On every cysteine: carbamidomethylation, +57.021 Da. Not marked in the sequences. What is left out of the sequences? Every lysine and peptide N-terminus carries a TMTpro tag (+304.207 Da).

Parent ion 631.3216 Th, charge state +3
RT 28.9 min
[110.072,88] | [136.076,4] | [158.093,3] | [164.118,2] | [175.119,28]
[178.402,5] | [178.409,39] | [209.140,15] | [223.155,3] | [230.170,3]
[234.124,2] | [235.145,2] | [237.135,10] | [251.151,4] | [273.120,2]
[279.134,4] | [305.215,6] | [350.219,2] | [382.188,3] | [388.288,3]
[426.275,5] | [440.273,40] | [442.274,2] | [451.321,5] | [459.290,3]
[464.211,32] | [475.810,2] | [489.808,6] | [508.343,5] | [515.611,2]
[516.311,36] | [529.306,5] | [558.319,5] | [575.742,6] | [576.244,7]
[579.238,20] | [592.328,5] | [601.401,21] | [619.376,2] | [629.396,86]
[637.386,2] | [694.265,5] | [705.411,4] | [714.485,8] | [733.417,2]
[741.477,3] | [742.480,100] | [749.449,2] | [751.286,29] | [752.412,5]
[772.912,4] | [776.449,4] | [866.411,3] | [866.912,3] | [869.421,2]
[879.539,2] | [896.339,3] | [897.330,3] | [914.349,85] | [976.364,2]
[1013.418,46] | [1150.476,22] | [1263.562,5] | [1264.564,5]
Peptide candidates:
#1 PGGIIHVYGDDSSDR: almost certain, 99%
Monoisotopic mass: 1890.9396 Da
Matched intensity: 84%
Source protein: C-Jun-amino-terminal kinase-interacting protein 3 (MAPK8IP3, Q9UPT6)
Position in protein: 1200-1214
Species: Homo sapiens
Marked peaks: 110.072 -> Imm-H, 136.076 -> Imm-Y, 158.093 -> y1-NH3, 175.119 -> y1, 209.140 -> internal HV-CO, 223.155 -> internal IH-CO, 237.135 -> internal HV, 251.151 -> internal IH, 273.120 -> y2-NH3, 305.215 -> whole tag, 350.219 -> internal IHV, 440.273 -> b6++, 459.290 -> b2, 464.211 -> y4, 489.808 -> b7++, 516.311 -> b3, 575.742 -> y10++, 576.244 -> y10++ isotope, 579.238 -> y5, 601.401 -> a4, 629.396 -> b4, 694.265 -> y6, 714.485 -> a5, 742.480 -> b5, 751.286 -> y7, 879.539 -> b6, 896.339 -> y8-H2O, 897.330 -> y8-NH3, 914.349 -> y8, 1013.418 -> y9, 1150.476 -> y10, 1263.562 -> y11, 1264.564 -> y11 isotope

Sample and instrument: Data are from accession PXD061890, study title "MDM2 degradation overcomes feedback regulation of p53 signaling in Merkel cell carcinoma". Sample source (organism): Homo sapiens. The enzyme used for digestion was trypsin. MS instrument: Orbitrap Fusion Lumos | fragmentation: HCD.